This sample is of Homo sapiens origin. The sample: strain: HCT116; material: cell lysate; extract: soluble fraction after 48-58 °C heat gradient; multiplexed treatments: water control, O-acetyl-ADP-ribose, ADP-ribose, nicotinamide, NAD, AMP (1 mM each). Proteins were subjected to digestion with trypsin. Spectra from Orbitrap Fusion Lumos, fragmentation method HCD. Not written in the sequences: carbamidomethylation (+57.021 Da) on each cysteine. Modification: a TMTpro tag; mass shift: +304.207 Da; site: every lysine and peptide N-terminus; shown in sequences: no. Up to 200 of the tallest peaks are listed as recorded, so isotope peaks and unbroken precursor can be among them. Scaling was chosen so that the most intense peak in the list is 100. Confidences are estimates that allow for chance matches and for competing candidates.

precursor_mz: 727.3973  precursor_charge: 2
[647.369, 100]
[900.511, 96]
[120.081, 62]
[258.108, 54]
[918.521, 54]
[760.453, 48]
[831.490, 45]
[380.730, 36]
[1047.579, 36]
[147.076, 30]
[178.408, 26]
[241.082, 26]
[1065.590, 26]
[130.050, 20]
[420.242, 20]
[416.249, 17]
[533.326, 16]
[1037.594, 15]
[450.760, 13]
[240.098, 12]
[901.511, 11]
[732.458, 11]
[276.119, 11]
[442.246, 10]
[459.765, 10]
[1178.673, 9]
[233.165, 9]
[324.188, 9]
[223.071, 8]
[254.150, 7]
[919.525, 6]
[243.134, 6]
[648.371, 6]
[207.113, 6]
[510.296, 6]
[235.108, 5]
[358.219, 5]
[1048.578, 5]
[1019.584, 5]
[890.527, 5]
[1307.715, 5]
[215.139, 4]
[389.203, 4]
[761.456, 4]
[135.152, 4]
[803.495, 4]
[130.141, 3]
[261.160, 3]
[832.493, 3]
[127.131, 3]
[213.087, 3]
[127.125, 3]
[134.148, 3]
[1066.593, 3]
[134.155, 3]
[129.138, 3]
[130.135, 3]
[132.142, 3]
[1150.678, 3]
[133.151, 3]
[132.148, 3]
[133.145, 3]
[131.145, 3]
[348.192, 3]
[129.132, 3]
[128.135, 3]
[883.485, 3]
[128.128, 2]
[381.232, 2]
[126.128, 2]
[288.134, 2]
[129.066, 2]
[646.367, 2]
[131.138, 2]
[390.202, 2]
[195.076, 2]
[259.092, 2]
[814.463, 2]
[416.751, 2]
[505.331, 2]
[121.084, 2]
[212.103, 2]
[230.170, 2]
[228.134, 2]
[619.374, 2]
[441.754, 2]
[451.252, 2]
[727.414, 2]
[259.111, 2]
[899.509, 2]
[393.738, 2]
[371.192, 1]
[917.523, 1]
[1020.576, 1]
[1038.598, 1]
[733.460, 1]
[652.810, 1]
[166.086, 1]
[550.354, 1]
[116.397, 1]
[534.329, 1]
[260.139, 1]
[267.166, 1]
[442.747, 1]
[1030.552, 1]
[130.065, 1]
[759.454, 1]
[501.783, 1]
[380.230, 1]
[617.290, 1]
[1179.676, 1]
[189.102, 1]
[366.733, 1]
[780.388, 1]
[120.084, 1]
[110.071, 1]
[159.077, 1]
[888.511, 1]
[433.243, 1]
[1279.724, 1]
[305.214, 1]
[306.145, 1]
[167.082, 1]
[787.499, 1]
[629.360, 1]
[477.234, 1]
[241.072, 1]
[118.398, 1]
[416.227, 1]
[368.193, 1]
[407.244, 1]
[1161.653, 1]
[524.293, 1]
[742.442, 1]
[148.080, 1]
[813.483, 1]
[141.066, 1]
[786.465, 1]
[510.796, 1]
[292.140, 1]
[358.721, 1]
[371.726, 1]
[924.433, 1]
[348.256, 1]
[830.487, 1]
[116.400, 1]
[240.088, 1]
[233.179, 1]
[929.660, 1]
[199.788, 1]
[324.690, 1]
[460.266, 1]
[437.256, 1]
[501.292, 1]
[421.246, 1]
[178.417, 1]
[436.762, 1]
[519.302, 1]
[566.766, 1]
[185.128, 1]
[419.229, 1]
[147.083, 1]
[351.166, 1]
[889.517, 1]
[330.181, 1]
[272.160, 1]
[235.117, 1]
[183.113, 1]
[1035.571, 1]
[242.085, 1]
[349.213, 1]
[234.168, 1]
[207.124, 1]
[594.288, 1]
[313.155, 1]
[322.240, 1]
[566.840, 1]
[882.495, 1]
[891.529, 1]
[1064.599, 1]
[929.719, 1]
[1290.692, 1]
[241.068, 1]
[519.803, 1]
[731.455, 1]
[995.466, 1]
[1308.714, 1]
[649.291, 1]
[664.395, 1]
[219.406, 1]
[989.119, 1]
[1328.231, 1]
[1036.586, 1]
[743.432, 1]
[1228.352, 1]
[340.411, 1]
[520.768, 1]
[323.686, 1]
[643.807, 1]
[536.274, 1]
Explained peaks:
147.076: y1
276.119: y2
389.203: y3
536.274: y4
420.242: b1
533.326: b2
647.369: b3
760.453: b4
831.490: b5
918.521: b6
1065.590: b7
1178.673: b8
1307.715: b9
129.066: y1-H2O
258.108: y2-H2O
259.092: y2-NH3
371.192: y3-H2O
629.360: b3-H2O
742.442: b4-H2O
743.432: b4-NH3
813.483: b5-H2O
814.463: b5-NH3
900.511: b6-H2O
1047.579: b7-H2O
1161.653: b8-NH3
1290.692: b9-NH3
505.331: a2
619.374: a3
732.458: a4
803.495: a5
890.527: a6
1037.594: a7
1150.678: a8
1279.724: a9
141.066: int. AS-H2O
159.077: int. AS
185.128: int. LA
207.113: int. SF-CO
215.139: int. IE-CO
228.134: int. IN
233.165: int. FI-CO
235.108: int. SF
243.134: int. IE
254.150: int. LAS-H2O
261.160: int. FI
272.160: int. LAS
288.134: int. ASF-H2O
306.145: int. ASF
330.181: int. SFI-H2O
348.192: int. SFI
390.202: int. FIE
419.229: int. LASF
477.234: int. SFIE
120.081: Imm-F
305.214: whole tag
126.128: tag reporter
127.125: tag reporter
127.131: tag reporter
128.128: tag reporter
128.135: tag reporter
129.132: tag reporter
129.138: tag reporter
130.135: tag reporter
130.141: tag reporter
131.138: tag reporter
131.145: tag reporter
132.142: tag reporter
132.148: tag reporter
133.145: tag reporter
133.151: tag reporter
134.148: tag reporter
134.155: tag reporter
135.152: tag reporter
121.084: Imm-F M+1
148.080: y1 M+1
234.168: int. FI-CO M+1
259.111: y2-H2O M+1
421.246: b1 M+1
534.329: b2 M+1
648.371: b3 M+1
733.460: a4 M+1
761.456: b4 M+1
832.493: b5 M+1
891.529: a6 M+1
901.511: b6-H2O M+1
919.525: b6 M+1
1038.598: a7 M+1
1048.578: b7-H2O M+1
1066.593: b7 M+1
1179.676: b8 M+1
1308.714: b9 M+1
Match: DINLASFIEQ 99%
PTMs: only the fixed ones | Formula: C59[13C]7H105N13[15N]2O21 | Calculated monoisotopic mass: 1452.7785 Da | Matched intensity: 74% | Bond coverage: 9 of 9 | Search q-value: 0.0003 | Neutral mass: 1452.780 Da